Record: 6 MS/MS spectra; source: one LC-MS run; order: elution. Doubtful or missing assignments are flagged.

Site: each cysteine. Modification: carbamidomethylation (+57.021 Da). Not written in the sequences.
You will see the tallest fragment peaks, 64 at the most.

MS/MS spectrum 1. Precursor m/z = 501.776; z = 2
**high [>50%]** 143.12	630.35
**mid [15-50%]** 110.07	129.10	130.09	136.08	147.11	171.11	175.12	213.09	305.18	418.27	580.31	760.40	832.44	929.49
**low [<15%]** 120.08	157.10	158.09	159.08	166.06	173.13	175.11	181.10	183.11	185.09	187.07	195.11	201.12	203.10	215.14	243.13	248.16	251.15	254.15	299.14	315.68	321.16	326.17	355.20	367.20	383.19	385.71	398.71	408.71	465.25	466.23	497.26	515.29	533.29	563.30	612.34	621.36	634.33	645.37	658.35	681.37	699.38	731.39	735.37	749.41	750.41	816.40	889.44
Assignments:
147.11 y1 +K
248.16 y2 +T
305.18 y3 +G
418.27 y4 +I
533.29 y5 +D
630.35 y6 +P
315.68 y6++
731.39 y7 +T
832.44 y8 +T
171.11 b2 +AV
129.10 y1-H2O
130.09 y1-NH3
612.34 y6-H2O
254.15 b3-H2O
355.20 b4-H2O
143.12 a2
159.08 internal GT
173.13 internal VT-CO
175.11 internal TT-CO
183.11 internal VT-H2O
185.09 internal PD-CO
201.12 internal VT
203.10 internal TT
213.09 internal PD
326.17 internal PDI
383.19 internal PDIG
Suggested sequence: AVTTPDIGTK [confident]

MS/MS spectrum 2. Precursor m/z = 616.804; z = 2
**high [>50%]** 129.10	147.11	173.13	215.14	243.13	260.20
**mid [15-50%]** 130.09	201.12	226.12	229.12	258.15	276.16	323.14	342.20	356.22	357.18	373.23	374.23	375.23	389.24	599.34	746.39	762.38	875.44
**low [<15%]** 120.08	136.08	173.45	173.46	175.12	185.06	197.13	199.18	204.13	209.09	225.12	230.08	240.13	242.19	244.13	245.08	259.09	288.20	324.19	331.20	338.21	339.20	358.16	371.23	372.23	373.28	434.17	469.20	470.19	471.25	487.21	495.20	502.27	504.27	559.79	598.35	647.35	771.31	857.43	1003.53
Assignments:
147.11 y1 +K
260.20 y2 +L
389.24 y3 +E
504.27 y4 +D
746.39 y6 +EI
875.44 y7 +E
1003.53 y8 +K
502.27 y8++
559.79 y9++ +N[Deamidated]
230.08 b2 +NN[Deamidated]
487.21 b4 +KE
129.10 y1-H2O
130.09 y1-NH3
242.19 y2-H2O
371.23 y3-H2O
599.34 y5-H2O
857.43 y7-H2O
470.19 b4-NH3
358.16 internal EID
471.25 internal IDEL
Suggested sequence: NN[Deamidated]KEEIDELK [probable]; N[Deamidated]NKEEIDELK [unlikely]
The peaks do not settle the modification site.

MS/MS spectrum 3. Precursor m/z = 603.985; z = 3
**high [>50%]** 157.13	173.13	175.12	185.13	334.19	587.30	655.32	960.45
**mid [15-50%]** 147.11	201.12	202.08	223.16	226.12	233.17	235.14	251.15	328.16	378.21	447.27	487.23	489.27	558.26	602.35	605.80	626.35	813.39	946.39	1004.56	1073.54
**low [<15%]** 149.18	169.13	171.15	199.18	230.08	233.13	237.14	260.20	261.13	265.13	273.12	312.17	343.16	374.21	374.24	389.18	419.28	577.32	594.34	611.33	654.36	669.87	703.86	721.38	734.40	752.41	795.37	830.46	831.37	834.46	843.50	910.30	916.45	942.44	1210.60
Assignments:
147.11 y1 +K
260.20 y2 +I
374.24 y3 +N
489.27 y4 +N[Deamidated]
602.35 y5 +L
830.46 y7 +DL
202.08 b2 +SN
654.36 b6
Suggested sequence: SNVKPQYYDLLN[Deamidated]NIK [probable]; SNVKPQYYDLLNN[Deamidated]IK [unlikely]
The peaks do not settle the modification site.

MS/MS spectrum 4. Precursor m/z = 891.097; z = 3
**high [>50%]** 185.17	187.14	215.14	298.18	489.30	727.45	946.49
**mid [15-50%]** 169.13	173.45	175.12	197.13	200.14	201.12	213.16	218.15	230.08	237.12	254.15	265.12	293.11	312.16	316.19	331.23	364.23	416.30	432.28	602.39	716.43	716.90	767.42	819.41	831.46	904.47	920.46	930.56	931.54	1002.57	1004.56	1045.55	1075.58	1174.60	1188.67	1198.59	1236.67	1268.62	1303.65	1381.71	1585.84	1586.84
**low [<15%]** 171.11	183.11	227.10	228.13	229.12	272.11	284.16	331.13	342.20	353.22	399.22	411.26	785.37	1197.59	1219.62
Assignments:
218.15 y2 +AK
331.23 y3 +I
432.28 y4 +T
489.30 y5 +G
602.39 y6 +I
716.43 y7 +N
831.46 y8 +D
946.49 y9 +D
1045.55 y10 +V
1174.60 y11 +E
1303.65 y12 +E
215.14 b2 +TL
316.19 b3 +T
200.14 y2-H2O
201.12 y2-NH3
197.13 b2-H2O
298.18 b3-H2O
411.26 b4-H2O
785.37 b8-H2O
187.14 a2
171.11 internal GI
228.13 internal NI
229.12 internal EV
230.08 internal DN
237.12 internal TY-CO
265.12 internal TY
293.11 internal YE
Suggested sequence: TLTISDN[Deamidated]GIGMTYEEVDDNIGTIAK [likely]; TLTISDNGIGMTYEEVDDNIGTIAK isolated at M+1 [unlikely]
The 1 Da shift has two readings: isotope or deamidation.

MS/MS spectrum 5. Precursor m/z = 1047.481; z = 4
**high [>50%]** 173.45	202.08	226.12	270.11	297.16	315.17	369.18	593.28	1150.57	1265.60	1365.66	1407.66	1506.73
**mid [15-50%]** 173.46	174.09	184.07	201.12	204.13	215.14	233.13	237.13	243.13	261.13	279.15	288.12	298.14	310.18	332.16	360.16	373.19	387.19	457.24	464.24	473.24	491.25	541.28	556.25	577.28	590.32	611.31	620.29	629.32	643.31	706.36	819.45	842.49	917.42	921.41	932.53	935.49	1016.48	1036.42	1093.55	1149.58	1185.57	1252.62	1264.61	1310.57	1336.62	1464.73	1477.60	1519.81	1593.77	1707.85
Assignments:
310.18 y2 +YK
457.24 y3 +F
643.31 y5 +AD
1036.42 y8 +DYD
1310.57 y21++
202.08 b2 +NS
315.17 b3 +I
184.07 b2-H2O
297.16 b3-H2O
298.14 b3-NH3
174.09 a2
373.19 internal PQF
556.25 internal PYGTH
Suggested sequence: NSIPQFCVDAVVHVPYGTHPSQLYNYYDYDADFYK isolated at M+1 [possible]

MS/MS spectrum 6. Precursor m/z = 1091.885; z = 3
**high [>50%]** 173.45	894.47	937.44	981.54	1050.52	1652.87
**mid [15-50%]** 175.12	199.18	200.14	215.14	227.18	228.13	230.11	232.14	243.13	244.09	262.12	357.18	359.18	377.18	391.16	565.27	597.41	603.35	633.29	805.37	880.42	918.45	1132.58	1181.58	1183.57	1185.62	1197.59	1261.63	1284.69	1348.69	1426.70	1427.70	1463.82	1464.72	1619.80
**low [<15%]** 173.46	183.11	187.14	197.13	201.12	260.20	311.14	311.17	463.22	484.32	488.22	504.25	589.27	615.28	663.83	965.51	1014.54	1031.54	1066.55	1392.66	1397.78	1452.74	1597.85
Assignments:
260.20 y2 +LK
894.47 y8
965.51 y9 +A
1066.55 y10 +T
1181.58 y11 +D
1452.74 y14 +GTL
1014.54 b9
663.83 b12-NH3++
Suggested sequence: KLISNSLEENNTELAYGTLDTAPEGFGFLK isolated at M+2 [possible]; KLISNSLEENN[Deamidated]TELAYGTLDTAPEGFGFLK isolated at M+1 [unlikely]; KLISNSLEEN[Deamidated]NTELAYGTLDTAPEGFGFLK isolated at M+1 [unlikely]
The 1 Da shift has two readings: isotope or deamidation.

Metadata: The biological source of the sample is Fusobacterium nucleatum subsp. nucleatum ATCC 23726. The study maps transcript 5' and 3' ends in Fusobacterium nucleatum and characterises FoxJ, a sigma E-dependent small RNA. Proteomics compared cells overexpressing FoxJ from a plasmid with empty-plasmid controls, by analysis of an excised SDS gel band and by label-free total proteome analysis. The sample: strain: ATCC 23726; material: cells; genome: NZ_CP028109.1. Proteins were digested with trypsin. Mass spectrometer: Orbitrap Fusion. Fragmentation method: HCD.